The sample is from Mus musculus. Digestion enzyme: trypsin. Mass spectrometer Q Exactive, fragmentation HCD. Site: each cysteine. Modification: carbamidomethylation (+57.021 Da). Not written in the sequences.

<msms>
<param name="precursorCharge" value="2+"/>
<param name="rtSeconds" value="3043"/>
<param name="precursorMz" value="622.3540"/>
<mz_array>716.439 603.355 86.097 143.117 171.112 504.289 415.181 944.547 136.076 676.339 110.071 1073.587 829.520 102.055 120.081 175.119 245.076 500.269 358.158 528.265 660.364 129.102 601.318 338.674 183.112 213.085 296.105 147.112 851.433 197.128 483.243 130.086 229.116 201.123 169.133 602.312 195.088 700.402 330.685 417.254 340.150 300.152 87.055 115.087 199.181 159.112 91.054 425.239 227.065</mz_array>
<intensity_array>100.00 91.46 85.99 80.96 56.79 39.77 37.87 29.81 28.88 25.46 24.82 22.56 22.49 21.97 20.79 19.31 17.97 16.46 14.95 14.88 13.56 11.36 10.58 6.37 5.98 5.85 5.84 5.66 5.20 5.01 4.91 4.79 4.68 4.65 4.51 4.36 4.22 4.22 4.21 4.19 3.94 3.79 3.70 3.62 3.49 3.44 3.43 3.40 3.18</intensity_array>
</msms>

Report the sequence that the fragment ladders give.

Since the precursor at m/z 622.3540 has charge 2+, its neutral mass is 1242.693 Da.

y series, C-terminal end first, starting from the mass of water plus a proton (19.018):
y1 175.119: +156.101 = R
y ion 417.254: +242.135 = a gap that could be E + L/I, or K + N
y ion 504.289: +87.035 = S
y ion 603.355: +99.066 = V
y ion 716.439: +113.084 = L/I
y ion 829.520: +113.081 = L/I
y ion 944.547: +115.027 = D
y ion 1073.587: +129.040 = E
Taking the last y ion from MH+ leaves 170.11 = a gap that could be A + V, or G + L/I

b series (read from the N-terminus; start 1.007, a proton):
b2 171.112: +170.105 = a gap that could be A + V, or G + L/I
b3 300.152: +129.040 = E
b4 415.181: +115.029 = D
b5 528.265: +113.084 = L/I

Putting the steps together: <170.105>EDLLVS<242.135>R. This is not a full sequence. Any L could be I.

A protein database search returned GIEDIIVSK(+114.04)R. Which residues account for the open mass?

170.105 = GI (calculated 170.106)
242.135 = K(+114.04) (calculated 242.138)
Whole peptide: calculated 1242.693 Da, measured 1242.693.

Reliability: very strong
Fragment assignments: 86.097 immonium L/I, 102.055 immonium E, 143.117 a2, 171.112 b2, 175.119 y1, 201.123 int DI-CO, 227.065 int ED-H2O, 229.116 int DI, 245.076 int ED, 300.152 b3, 340.150 int IED-H2O, 358.158 int IED, 415.181 b4, 417.254 y2, 500.269 a5, 504.289 y3, 528.265 b5, 603.355 y4, 716.439 y5, 829.520 y6, 944.547 y7, 1073.587 y8